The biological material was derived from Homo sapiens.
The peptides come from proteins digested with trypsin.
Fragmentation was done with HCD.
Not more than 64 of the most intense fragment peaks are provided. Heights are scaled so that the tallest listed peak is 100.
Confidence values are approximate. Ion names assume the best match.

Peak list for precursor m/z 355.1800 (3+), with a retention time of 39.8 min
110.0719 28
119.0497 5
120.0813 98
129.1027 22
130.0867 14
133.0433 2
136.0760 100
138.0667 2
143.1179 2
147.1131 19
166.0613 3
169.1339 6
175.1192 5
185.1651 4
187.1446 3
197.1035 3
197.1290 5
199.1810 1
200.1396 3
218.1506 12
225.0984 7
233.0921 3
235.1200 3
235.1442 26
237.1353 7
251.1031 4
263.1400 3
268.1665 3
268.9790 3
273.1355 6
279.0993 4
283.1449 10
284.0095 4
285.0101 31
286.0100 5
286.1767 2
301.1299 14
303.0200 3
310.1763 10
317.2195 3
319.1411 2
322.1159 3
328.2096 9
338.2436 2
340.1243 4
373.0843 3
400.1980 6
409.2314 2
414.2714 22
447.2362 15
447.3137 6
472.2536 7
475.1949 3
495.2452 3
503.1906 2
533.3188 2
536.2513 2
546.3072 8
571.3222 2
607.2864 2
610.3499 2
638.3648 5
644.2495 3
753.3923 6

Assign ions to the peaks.
110.0719 [H immonium] | 120.0813 [F immonium] | 129.1027 [y1-H2O] | 130.0867 [y1-NH3] | 136.0760 [Y immonium] | 147.1131 [y1] | 169.1339 [int. PV-CO] | 197.1035 [int. SH-CO] | 197.1290 [int. PV] | 200.1396 [y2-H2O] | 218.1506 [y2] | 225.0984 [int. SH] | 235.1200 [int. HP] | 251.1031 [int. YD-CO] | 268.1665 [int. PVA] | 279.0993 [int. YD] | 283.1449 [a2] | 317.2195 [y3] | 322.1159 [int. DSH-H2O] | 340.1243 [int. DSH] | 414.2714 [y4] | 503.1906 [int. YDSH] | 638.3648 [y6] | 753.3923 [y7]

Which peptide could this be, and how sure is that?
FYDSHPVAK (prob. 0.99)

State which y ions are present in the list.
y1, y2, y3, y4, y6 and y7.

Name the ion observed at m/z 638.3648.
m/z 638.3648, ion y6, the last 6 residues (SHPVAK), charge 1+.

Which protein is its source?
Zinc finger BED domain-containing protein 4 (ZBED4, O75132), residues 648 to 656.